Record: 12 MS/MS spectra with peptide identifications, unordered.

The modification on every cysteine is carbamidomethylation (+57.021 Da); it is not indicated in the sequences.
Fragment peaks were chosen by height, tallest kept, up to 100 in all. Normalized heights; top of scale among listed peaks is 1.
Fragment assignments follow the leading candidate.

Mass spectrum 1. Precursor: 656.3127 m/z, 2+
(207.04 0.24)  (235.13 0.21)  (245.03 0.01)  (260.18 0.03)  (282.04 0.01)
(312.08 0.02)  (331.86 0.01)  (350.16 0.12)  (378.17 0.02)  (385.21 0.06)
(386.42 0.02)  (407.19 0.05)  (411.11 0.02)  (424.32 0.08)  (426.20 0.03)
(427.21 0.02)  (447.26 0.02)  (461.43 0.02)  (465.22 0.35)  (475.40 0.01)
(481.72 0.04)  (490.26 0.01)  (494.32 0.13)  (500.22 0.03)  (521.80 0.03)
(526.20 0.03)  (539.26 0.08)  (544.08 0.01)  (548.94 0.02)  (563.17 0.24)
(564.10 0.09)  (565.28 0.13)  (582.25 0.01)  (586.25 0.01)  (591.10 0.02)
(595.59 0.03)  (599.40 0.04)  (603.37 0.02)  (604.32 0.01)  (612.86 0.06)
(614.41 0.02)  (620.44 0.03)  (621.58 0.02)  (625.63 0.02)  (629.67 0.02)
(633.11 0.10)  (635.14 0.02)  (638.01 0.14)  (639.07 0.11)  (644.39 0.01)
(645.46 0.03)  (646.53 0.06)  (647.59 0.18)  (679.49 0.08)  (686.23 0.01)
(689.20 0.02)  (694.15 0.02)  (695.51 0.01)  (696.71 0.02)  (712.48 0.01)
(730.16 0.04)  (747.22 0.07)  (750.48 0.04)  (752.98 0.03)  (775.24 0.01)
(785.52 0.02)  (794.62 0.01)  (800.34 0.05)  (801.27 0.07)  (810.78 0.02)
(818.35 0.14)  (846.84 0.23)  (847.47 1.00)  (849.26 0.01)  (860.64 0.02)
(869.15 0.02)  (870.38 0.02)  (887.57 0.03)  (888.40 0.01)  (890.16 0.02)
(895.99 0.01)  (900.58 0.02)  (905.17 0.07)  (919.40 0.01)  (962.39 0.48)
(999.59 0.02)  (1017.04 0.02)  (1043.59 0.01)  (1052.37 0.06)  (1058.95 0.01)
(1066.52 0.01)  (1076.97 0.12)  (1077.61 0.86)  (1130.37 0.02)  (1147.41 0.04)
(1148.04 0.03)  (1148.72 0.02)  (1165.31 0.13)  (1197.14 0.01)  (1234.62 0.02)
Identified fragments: y2+ = 260.18; y3+ = 407.19; y4+ = 494.32; y5+ = 565.28; y6+ = 679.49; y7+ = 750.48; y8+ = 847.47; y8++ = 424.32; y9+ = 962.39; y9++ = 481.72; y10+ = 1077.61; y10++ = 539.26; y11++ = 612.86; b2+ = 235.13; b3+ = 350.16; b4+ = 465.22; b6+ = 633.11; b7+ = 747.22; b8+ = 818.35; b10+ = 1052.37; b11+ = 1165.31; b4-H2O+ = 447.26; b7-NH3+ = 730.16; b8-H2O+ = 800.34; b8-NH3+ = 801.27; b11-H2O+ = 1147.41; a2+ = 207.04; precursor-H2O++ = 647.59
Peptide matches:
1. SFDDPANASFLK	high, 99%
PTMs: none | Chemical formula: C59H86N14O20 | Theoretical neutral mass: 1310.6143 Da | Backbone bonds with an ion: 11 of 11 | Observed mass: 1310.611 Da

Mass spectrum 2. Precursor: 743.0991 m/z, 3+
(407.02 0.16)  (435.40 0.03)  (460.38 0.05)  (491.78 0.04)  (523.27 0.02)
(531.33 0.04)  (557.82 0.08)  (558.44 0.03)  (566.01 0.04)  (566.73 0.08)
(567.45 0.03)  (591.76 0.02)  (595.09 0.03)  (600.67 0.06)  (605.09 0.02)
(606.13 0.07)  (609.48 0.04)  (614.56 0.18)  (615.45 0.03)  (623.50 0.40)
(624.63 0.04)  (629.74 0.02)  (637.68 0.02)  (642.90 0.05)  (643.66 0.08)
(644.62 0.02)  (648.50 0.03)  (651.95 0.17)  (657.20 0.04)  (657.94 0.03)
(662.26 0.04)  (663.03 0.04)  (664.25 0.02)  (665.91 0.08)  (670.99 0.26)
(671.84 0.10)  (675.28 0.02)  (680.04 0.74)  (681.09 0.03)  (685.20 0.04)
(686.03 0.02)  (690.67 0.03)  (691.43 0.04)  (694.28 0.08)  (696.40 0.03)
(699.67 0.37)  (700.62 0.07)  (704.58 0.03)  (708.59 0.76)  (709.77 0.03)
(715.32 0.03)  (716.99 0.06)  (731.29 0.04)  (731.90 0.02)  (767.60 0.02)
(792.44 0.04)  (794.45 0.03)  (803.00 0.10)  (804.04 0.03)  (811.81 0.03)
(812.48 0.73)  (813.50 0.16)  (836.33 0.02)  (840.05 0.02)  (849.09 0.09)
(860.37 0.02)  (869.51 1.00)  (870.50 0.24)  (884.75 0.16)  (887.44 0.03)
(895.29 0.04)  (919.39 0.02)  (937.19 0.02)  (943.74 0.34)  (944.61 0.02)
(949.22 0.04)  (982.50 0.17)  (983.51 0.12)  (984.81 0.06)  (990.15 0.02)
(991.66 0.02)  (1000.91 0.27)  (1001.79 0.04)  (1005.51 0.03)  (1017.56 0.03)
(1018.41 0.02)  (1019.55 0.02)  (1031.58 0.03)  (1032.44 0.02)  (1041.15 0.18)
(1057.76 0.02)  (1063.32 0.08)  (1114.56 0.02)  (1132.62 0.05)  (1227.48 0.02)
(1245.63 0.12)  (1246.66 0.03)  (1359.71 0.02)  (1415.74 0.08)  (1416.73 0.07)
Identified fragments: y5+ = 531.33; y7+ = 715.32; y8+ = 812.48; y8++ = 407.02; y9+ = 869.51; y10+ = 982.50; y13++ = 648.50; y14++ = 716.99; y16++ = 803.00; y19++ = 943.74; y20++ = 1000.91; y21++ = 1057.76; b7+ = 694.28; b11+ = 1132.62; b11++ = 566.73; b12+ = 1245.63; b12++ = 623.50; b13++ = 680.04; b14+ = 1415.74; b14++ = 708.59; b16++ = 792.44; b17++ = 849.09; b18++ = 884.75; b21++ = 1041.15; b11-H2O+ = 1114.56; b11-H2O++ = 557.82; b12-H2O++ = 614.56; b13-H2O++ = 670.99; y8+ isotope = 813.50; y9+ isotope = 870.50; y10+ isotope = 983.51; b12+ isotope = 1246.66; b14+ isotope = 1416.73
Peptide matches:
1. INNPALATHLSILGPAIAEALK	high, 99%
PTMs: none | Chemical formula: C101H171N27O29 | Theoretical neutral mass: 2226.2736 Da | Backbone bonds with an ion: 16 of 21 | Observed mass: 2226.275 Da

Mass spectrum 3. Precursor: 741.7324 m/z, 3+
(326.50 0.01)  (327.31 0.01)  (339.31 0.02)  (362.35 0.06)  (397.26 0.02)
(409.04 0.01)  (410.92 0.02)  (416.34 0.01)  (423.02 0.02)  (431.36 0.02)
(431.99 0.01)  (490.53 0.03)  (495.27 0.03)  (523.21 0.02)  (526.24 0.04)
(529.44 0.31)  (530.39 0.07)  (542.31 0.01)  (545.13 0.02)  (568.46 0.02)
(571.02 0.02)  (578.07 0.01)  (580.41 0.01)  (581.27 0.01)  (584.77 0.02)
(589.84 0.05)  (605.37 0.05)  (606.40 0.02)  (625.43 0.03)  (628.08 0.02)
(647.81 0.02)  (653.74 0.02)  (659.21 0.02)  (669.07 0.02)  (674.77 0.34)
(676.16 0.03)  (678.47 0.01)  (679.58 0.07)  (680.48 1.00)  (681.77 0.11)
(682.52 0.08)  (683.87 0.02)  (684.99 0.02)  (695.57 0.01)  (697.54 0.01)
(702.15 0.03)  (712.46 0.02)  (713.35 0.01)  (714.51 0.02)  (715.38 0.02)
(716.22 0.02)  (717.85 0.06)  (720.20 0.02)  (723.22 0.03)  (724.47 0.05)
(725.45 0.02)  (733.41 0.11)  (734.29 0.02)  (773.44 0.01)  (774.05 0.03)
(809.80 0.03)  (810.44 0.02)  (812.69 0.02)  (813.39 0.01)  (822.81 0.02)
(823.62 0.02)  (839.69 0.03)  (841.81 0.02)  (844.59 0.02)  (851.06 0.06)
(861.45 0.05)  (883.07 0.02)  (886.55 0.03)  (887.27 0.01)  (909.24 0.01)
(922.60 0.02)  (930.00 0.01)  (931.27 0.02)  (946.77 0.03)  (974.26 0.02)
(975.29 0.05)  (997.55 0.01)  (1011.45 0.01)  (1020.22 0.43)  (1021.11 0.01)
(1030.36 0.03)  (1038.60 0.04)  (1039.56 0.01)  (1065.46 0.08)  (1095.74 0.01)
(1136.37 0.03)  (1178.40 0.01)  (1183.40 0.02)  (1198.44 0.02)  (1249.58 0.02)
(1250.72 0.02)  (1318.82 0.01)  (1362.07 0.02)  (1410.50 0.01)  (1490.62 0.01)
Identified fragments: y3+ = 362.35; y5+ = 605.37; y7+ = 733.41; y8+ = 861.45; y8++ = 431.36; y13++ = 716.22; y16++ = 851.06; y17++ = 886.55; y20++ = 1020.22; b4+ = 339.31; b8+ = 679.58; b13++ = 625.43; b14++ = 681.77; b20++ = 975.29; b19-H2O++ = 922.60; y5+ isotope = 606.40; y7+ isotope = 734.29
Peptide matches:
1. AIPGLAGVNLTEILQGADQSQK	high, 99%
PTMs: none | Chemical formula: C96H163N27O33 | Theoretical neutral mass: 2222.1907 Da | Backbone bonds with an ion: 12 of 21 | Protein match: OSJNBa0044M19.9 protein (Os04g0386600, A3AT72) | Organism: Oryza sativa | Observed mass: 2222.175 Da

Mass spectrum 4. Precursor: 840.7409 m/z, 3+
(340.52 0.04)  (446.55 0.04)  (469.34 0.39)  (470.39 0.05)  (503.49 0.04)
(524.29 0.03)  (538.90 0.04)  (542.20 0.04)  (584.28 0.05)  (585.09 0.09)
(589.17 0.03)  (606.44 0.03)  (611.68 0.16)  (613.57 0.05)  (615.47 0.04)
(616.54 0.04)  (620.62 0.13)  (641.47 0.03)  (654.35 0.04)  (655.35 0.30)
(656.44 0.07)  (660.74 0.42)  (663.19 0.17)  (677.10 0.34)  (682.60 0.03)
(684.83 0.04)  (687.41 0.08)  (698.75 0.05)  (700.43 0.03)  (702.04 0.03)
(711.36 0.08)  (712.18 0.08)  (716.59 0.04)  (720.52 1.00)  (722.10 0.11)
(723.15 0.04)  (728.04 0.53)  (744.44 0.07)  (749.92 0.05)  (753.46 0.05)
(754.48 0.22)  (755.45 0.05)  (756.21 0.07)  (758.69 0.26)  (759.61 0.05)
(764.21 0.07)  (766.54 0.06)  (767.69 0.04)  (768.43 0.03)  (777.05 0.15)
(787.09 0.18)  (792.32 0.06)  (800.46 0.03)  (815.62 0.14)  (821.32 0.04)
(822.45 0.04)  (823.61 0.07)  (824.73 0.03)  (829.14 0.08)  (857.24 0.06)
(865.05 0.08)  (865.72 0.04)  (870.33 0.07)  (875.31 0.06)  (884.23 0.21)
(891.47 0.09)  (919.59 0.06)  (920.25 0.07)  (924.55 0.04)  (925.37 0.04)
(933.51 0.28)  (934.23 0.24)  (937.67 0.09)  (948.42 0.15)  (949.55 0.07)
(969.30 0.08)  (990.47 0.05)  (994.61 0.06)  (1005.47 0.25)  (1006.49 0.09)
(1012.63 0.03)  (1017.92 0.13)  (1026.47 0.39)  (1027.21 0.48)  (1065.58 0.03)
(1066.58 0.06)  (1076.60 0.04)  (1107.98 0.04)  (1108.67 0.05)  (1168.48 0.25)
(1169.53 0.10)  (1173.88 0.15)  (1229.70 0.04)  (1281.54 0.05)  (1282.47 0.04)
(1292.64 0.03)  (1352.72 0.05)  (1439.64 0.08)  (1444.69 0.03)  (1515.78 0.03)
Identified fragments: y3+ = 469.34; y4+ = 584.28; y6+ = 754.48; y7+ = 891.47; y9+ = 1005.47; y10+ = 1168.48; y10++ = 585.09; y11+ = 1281.54; y11++ = 641.47; y12+ = 1444.69; y14++ = 865.05; y16+++ = 660.74; y18+++ = 728.04; b5+ = 542.20; b7+ = 792.32; b9+ = 1076.60; b10++ = 620.62; b11+ = 1352.72; b11++ = 677.10; b12+ = 1515.78; b12++ = 758.69; b14++ = 815.62; b15++ = 884.23; b17++ = 969.30; b18++ = 1026.47; b20++ = 1173.88; b10-H2O++ or b10-NH3++ = 611.68; y5+ or b6+ = 655.35; y13++ or b13++ = 787.09; y15++ or b16++ = 933.51; y8+ or b8+ = 948.42; b18-H2O++ or b18-NH3++ = 1017.92; y3+ isotope = 470.39; y6+ isotope = 755.45; y9+ isotope = 1006.49; y10+ isotope = 1169.53; y11+ isotope = 1282.47
Peptide matches:
1. (-17.03)-QLDSDIHRKYIYGGHVADYMR	high, 99%
PTMs: cyclisation to pyroglutamate on the N-terminus | Chemical formula: C112H166N32O33S | Theoretical neutral mass: 2519.2016 Da | Backbone bonds with an ion: 12 of 20 | Observed mass: 2519.201 Da

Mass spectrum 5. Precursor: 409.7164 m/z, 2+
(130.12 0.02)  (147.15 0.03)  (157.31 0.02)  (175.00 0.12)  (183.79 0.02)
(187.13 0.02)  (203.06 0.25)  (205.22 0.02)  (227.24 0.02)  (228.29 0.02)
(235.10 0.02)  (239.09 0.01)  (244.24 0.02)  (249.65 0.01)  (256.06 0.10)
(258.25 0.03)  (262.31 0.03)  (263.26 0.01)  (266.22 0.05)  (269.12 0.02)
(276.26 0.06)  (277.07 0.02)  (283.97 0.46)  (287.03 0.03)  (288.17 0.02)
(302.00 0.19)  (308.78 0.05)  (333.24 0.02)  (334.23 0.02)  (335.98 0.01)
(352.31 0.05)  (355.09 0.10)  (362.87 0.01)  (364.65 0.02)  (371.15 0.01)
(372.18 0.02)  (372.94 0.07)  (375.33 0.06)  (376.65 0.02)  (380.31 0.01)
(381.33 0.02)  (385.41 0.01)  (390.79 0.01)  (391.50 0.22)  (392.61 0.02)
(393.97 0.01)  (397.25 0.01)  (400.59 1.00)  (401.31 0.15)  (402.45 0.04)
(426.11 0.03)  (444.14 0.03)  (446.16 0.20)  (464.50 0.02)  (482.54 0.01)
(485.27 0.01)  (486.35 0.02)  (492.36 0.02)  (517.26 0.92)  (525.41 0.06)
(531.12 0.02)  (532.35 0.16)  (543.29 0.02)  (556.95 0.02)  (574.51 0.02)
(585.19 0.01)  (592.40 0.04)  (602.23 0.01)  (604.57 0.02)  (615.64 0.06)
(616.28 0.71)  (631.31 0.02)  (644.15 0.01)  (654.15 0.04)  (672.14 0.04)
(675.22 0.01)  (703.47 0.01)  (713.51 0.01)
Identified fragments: y1+ = 147.15; y2+ = 276.26; y3+ = 375.33; y4+ = 446.16; y5+ = 517.26; y6+ = 616.28; b2+ = 203.06; b3+ = 302.00; b5+ = 444.14; b6+ = 543.29; b7+ = 672.14; b3-H2O+ = 283.97; b4-H2O+ = 355.09; b5-H2O+ = 426.11; b7-H2O+ = 654.15; a2+ = 175.00; precursor-H2O++ = 400.59
Peptide matches:
1. DSVAAVEK	high, 99%
PTMs: none | Chemical formula: C34H59N9O14 | Theoretical neutral mass: 817.4181 Da | Backbone bonds with an ion: 6 of 7 | Observed mass: 817.418 Da

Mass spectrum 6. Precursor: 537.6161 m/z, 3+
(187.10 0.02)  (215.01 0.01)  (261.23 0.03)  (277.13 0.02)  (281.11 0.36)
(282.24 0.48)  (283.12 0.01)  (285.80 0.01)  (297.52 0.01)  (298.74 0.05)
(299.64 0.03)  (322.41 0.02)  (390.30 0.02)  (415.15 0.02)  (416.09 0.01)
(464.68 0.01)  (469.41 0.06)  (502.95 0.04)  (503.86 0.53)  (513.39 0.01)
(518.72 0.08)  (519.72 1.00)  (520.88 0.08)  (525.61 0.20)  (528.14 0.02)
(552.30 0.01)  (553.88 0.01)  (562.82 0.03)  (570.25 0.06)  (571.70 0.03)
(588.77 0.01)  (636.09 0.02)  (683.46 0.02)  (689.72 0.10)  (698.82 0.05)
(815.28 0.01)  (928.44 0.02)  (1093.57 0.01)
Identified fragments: y3+ = 469.41; y4+ = 570.25; y12++ = 698.82; b9+ = 928.44; b11++ = 571.70; b11-H2O++ = 562.82; a2+ = 187.10
Peptide matches:
1. DVTTTPAELLTFFR	fairly high, 90%
PTMs: none | Chemical formula: C74H115N17O23 | Theoretical neutral mass: 1609.8352 Da | Backbone bonds with an ion: 4 of 13 | Protein match: Pyruvate dehydrogenase E1 component subunit alpha-1, mitochondrial (Os02g0739600, Q6Z5N4) | Organism: Oryza sativa | Observed mass: 1609.826 Da

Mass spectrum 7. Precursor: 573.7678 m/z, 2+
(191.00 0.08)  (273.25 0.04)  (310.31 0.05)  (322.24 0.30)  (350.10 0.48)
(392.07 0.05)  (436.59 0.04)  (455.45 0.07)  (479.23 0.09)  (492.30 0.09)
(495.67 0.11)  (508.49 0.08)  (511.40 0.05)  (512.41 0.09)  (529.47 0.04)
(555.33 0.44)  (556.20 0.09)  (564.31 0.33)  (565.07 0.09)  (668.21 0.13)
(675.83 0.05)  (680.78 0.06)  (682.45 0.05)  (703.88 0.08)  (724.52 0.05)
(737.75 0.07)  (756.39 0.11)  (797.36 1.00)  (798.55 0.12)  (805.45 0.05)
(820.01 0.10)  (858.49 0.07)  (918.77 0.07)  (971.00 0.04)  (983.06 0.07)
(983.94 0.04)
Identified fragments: y2+ = 310.31; y4+ = 555.33; y5+ = 668.21; y6+ = 797.36; y7++ = 492.30; b2+ = 350.10; b3+ = 479.23; a2+ = 322.24; precursor-H2O++ = 564.31; y4+ isotope = 556.20; y6+ isotope = 798.55
Peptide matches:
1. YWEINMYK	high, 99%
PTMs: none | Chemical formula: C55H75N11O14S | Theoretical neutral mass: 1145.5216 Da | Backbone bonds with an ion: 5 of 7 | Observed mass: 1145.521 Da

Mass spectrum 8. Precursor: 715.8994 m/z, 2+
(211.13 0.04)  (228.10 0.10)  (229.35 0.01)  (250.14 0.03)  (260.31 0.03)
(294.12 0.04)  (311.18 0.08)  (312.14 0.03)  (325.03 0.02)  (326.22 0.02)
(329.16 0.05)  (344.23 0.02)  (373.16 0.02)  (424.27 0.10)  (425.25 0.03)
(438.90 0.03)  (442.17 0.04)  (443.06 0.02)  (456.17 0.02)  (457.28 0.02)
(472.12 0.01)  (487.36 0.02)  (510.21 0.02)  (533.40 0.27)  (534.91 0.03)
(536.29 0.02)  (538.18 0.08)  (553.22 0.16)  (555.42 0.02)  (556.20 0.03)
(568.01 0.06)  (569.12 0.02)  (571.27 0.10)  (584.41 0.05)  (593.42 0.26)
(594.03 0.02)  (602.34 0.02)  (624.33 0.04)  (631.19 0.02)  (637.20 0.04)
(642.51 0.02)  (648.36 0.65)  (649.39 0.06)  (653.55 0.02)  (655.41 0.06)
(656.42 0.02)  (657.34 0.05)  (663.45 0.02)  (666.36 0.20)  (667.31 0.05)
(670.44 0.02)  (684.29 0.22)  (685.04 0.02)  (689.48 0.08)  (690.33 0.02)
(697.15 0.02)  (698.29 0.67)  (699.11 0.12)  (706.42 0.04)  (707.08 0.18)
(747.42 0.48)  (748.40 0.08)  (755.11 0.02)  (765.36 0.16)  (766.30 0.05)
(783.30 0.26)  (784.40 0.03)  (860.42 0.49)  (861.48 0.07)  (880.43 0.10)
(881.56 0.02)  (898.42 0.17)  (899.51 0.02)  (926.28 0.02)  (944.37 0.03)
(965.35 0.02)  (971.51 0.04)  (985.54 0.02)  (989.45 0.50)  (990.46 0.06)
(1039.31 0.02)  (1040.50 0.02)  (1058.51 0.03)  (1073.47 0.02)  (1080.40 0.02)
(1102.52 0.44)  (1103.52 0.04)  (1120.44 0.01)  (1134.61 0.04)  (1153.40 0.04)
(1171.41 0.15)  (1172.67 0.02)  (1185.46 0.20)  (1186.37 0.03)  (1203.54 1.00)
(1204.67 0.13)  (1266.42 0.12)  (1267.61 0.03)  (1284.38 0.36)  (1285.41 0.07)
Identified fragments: y4+ = 533.40; y5+ = 648.36; y6+ = 747.42; y7+ = 860.42; y8+ = 989.45; y9+ = 1102.52; y10+ = 1203.54; b2+ = 228.10; b3+ = 329.16; b4+ = 442.17; b5+ = 571.27; b6+ = 684.29; b7+ = 783.30; b8+ = 898.42; b9+ = 1058.51; b10+ = 1171.41; y5-NH3+ = 631.19; y8-H2O+ = 971.51; y10-H2O++ = 593.42; b2-NH3+ = 211.13; b3-H2O+ = 311.18; b4-H2O+ = 424.27; b5-H2O+ = 553.22; b7-H2O+ = 765.36; b8-H2O+ = 880.43; y11++ or b6-H2O+ = 666.36; precursor-H2O++ = 707.08; y5+ isotope = 649.39; y6+ isotope = 748.40; b7+ isotope = 784.40; y7+ isotope = 861.48; b8-H2O+ isotope = 881.56; b8+ isotope = 899.51; y8+ isotope = 990.46; y9+ isotope = 1103.52; y10+ isotope = 1204.67
Peptide matches:
1. VQTLELVDCILK	high, 99%
PTMs: only the fixed ones | Chemical formula: C63H111N15O20S | Theoretical neutral mass: 1429.7851 Da | Backbone bonds with an ion: 9 of 11 | Observed mass: 1429.784 Da

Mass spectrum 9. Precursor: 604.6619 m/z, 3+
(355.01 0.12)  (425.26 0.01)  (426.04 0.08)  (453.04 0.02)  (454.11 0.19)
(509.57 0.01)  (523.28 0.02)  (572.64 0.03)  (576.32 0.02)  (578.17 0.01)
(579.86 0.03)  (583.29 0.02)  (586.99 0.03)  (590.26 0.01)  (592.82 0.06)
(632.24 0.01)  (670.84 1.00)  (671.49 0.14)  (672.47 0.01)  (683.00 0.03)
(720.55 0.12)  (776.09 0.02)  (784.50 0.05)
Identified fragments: y12++ = 670.84; y13++ = 720.55; y14++ = 784.50; b3-H2O+ = 355.01; b4-H2O+ = 454.11
Peptide matches:
1. EDQVPLIIIQDGESKK	fairly high, 90%
PTMs: none | Chemical formula: C79H134N20O28 | Theoretical neutral mass: 1810.9676 Da | Backbone bonds with an ion: 3 of 15 | Observed mass: 1810.964 Da

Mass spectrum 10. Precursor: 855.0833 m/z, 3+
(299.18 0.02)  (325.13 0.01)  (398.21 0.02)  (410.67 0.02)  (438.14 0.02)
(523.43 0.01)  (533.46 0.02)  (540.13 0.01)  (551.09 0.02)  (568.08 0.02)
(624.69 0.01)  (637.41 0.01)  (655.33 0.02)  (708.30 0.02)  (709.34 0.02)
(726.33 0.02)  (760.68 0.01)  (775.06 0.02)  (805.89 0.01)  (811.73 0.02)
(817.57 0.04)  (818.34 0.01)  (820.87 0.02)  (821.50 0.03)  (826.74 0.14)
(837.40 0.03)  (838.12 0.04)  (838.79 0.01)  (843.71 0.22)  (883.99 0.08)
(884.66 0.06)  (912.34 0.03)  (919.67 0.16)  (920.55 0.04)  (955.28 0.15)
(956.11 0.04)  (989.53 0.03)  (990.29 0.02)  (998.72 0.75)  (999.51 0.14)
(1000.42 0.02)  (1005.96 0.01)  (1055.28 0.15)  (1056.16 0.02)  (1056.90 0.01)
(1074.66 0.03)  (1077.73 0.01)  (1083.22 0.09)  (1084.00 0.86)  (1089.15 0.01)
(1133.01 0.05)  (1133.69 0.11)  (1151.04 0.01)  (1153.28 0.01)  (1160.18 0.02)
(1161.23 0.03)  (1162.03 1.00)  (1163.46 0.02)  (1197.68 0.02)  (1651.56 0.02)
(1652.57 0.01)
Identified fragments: y17++ = 826.74; y18++ = 883.99; y19++ = 919.67; y20++ = 955.28; y21++ = 998.72; y22++ = 1055.28; y23++ = 1084.00; y24++ = 1133.01; y25++ = 1162.03; b4+ = 398.21; b8+ = 726.33; b10+ = 912.34; y21-H2O++ = 989.53; y23-H2O++ = 1074.66
Peptide matches:
1. LQGVGISAADGSTSAGDASASKQEEVK	high, 99%
PTMs: none | Chemical formula: C104H175N31O44 | Theoretical neutral mass: 2562.2409 Da | Backbone bonds with an ion: 9 of 26 | Observed mass: 2562.228 Da

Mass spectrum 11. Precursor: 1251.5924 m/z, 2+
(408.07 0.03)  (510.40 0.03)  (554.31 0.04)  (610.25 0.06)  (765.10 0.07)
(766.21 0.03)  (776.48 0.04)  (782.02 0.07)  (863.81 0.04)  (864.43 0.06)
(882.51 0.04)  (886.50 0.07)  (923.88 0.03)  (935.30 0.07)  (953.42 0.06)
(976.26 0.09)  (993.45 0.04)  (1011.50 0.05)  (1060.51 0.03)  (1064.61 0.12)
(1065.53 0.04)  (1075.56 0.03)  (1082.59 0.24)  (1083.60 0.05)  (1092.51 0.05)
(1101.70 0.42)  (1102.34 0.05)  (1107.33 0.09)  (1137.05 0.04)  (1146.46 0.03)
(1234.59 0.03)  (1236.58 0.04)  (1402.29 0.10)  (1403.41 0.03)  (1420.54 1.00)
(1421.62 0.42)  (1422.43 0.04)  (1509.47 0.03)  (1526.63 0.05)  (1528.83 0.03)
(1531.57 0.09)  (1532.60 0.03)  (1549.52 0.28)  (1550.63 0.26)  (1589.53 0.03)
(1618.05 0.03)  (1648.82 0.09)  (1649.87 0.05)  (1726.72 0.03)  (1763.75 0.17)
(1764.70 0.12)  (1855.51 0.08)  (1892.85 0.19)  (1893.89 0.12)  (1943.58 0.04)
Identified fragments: y6+ = 776.48; y8+ = 976.26; y9+ = 1107.33; y10+ = 1236.58; y12+ = 1420.54; y13+ = 1549.52; y14+ = 1648.82; y15+ = 1763.75; y15++ = 882.51; y16+ = 1892.85; y19++ = 1101.70; y20++ = 1137.05; b7+ = 610.25; b10+ = 953.42; b11+ = 1082.59; b15+ = 1526.63; b17+ = 1726.72; y13-H2O+ = 1531.57; y19-H2O++ = 1092.51; b10-H2O+ = 935.30; b11-H2O+ = 1064.61; b11-H2O+ isotope = 1065.53; b11+ isotope = 1083.60; y12+ isotope = 1421.62; y13+ isotope = 1550.63; y14+ isotope = 1649.87; y15+ isotope = 1764.70; y16+ isotope = 1893.89
Peptide matches:
1. ASAAPVIEDVEPSEMSLEEIEEK	high, 99%
PTMs: none | Chemical formula: C106H172N24O43S | Theoretical neutral mass: 2501.1731 Da | Backbone bonds with an ion: 11 of 22 | Protein match: Protein MOR1 (MOR1, Q5N749) | Organism: Oryza sativa | Observed mass: 2501.170 Da

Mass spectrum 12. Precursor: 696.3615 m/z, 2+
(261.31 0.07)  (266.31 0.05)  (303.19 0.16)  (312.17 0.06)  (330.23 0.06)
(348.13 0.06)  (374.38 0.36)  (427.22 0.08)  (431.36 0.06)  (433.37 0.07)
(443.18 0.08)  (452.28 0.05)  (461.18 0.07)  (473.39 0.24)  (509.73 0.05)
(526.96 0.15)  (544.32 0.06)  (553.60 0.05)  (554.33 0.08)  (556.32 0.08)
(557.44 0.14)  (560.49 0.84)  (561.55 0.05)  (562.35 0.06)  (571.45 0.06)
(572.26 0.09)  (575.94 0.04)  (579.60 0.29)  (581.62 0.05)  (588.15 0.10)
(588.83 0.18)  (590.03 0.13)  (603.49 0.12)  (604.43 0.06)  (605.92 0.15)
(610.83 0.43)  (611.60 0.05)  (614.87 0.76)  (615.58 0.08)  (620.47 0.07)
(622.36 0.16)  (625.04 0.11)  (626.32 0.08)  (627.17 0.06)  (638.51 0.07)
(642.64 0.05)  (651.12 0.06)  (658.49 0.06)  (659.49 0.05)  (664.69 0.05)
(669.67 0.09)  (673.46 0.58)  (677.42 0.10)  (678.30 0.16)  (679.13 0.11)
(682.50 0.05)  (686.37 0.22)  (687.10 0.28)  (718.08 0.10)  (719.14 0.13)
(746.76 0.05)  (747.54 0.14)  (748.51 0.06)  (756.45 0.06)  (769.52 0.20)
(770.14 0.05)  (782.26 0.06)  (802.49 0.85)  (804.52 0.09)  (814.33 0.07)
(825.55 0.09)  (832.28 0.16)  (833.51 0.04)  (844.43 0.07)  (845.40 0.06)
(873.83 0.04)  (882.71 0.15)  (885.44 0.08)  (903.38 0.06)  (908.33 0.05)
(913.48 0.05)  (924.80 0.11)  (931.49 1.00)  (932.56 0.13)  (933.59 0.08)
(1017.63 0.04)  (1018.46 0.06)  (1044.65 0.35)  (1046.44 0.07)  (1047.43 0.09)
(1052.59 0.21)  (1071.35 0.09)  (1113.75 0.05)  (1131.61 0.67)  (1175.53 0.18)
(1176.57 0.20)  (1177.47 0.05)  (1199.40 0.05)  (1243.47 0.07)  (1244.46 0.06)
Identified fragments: y3+ = 303.19; y4+ = 374.38; y5+ = 473.39; y6+ = 560.49; y7+ = 673.46; y8+ = 802.49; y9+ = 931.49; y10+ = 1044.65; y11+ = 1131.61; y12++ = 614.87; b2+ = 261.31; b3+ = 348.13; b9+ = 1018.46; y9-H2O+ = 913.48; b3-H2O+ = 330.23; b4-H2O+ = 443.18; b5-H2O+ = 572.26; a4+ = 433.37; a5+ = 562.35; y6+ isotope = 561.55; y9+ isotope = 932.56
Peptide matches:
1. YPSLEELSVAGAR	high, 99%
PTMs: none | Chemical formula: C61H98N16O21 | Theoretical neutral mass: 1390.7092 Da | Backbone bonds with an ion: 10 of 12 | Protein match: Acidic leucine-rich nuclear phosphoprotein 32-related protein 2 (Os03g0668900, Q7Y180) | Organism: Oryza sativa | Observed mass: 1390.708 Da

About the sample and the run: The sample was prepared from Oryza sativa. Shotgun proteogenomics of undifferentiated cultured rice cells to build a proteome database that maps peptides to the rice genome and finds novel gene features. Tryptic digests were analysed unfractionated or after strong cation exchange or isoelectric focusing fractionation. Digestion: trypsin. The data come from LTQ Orbitrap. Fragment tolerance: 0.5 m/z.